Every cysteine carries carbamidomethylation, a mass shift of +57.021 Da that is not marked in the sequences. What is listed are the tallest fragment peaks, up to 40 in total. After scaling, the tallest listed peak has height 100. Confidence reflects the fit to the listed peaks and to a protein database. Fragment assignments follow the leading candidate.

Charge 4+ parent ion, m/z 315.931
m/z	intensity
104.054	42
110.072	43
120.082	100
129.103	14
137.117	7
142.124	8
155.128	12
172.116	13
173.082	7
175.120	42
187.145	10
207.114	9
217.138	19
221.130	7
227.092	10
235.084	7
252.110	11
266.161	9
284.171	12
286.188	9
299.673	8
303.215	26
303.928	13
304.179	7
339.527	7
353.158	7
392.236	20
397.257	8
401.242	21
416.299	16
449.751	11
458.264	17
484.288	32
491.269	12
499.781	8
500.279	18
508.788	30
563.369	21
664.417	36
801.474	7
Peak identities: 120.082: imm F; 110.072: imm H; 104.054: imm M; 175.120: y1; 664.417: y5; 508.788: y8 2+; 303.215: y2; 563.369: y4; 401.242: y6 2+; 392.236: y6-H2O 2+; 217.138: a2; 500.279: y8-NH3 2+; 458.264: y7 2+; 416.299: y3; 449.751: y7-NH3 2+; 252.110: NH internal; 286.188: y2-NH3; 499.781: y8-H2O 2+; 339.527: y8 3+; 801.474: y6; 353.158: TNH internal
Best candidate: MLTNHTFIKR, 0.99
Mods: none; Calculated monoisotopic mass: 1259.6809 Da; Backbone bonds with an ion: 8 of 9; Source protein: Dual specificity mitogen-activated protein kinase kinase 2 (MAP2K2, P36507)

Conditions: Sample origin: Homo sapiens. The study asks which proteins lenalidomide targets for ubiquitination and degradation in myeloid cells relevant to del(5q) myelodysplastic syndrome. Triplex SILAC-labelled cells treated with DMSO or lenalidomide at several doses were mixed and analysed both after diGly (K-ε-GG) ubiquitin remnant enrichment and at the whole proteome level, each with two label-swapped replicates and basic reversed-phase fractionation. Cleavage enzyme: trypsin. MS2 fragmentation method: HCD.